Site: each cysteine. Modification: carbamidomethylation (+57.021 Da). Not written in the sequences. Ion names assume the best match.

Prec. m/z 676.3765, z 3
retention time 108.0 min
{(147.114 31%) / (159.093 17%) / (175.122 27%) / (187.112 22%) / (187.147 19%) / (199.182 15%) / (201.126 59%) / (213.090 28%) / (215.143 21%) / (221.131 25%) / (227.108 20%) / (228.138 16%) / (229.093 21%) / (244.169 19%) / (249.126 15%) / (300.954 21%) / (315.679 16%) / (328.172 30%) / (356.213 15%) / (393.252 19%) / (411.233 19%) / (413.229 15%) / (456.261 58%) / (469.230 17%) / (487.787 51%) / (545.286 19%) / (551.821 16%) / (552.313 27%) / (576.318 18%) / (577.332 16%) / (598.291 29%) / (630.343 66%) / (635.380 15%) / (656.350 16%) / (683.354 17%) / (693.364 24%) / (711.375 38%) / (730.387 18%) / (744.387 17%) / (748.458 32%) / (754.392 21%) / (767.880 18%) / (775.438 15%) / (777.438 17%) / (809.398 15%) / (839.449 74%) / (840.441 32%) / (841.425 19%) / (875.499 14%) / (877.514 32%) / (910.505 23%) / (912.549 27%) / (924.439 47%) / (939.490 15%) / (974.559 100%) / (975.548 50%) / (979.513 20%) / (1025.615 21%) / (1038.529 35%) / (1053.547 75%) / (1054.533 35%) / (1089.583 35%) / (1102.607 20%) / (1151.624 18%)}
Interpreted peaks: 147.114 [y1], 393.252 [y3], 635.380 [y5], 748.458 [y6], 877.514 [y7], 974.559 [y8], 487.787 [y8(2+)], 1089.583 [y9], 545.286 [y9(2+)], 456.261 [b4], 711.375 [b7], 839.449 [b8], 1053.547 [b10], 693.364 [b7-H2O], 809.398 [b15-NH3(2+)], 469.230 [internal PEIE], 598.291 [internal PGTQVD]
Shortlist:
1. [Acetyl]-SGLRPGTQVDPEIELFVK (confidence 99%)
Monoisotopic mass: 2026.0735 Da
Precursor mass error: +16.8 ppm
Explained intensity: 38%
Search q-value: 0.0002
Protein: Chloride intracellular channel protein 2 (CLIC2, O15247)
Position in protein: 2-19
Organism: Homo sapiens
Residues the ladder does not order: S1-R4, P5-T7, E14-L15, F16-V17

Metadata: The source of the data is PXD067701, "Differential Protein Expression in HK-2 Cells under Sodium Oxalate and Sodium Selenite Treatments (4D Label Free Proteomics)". The material is from Homo sapiens. Sample details: strain: HK-2; material: cells; treatment: sodium oxalate. The proteins had been digested by trypsin. The fragmentation method was HCD, and the measurements were made on Q Exactive.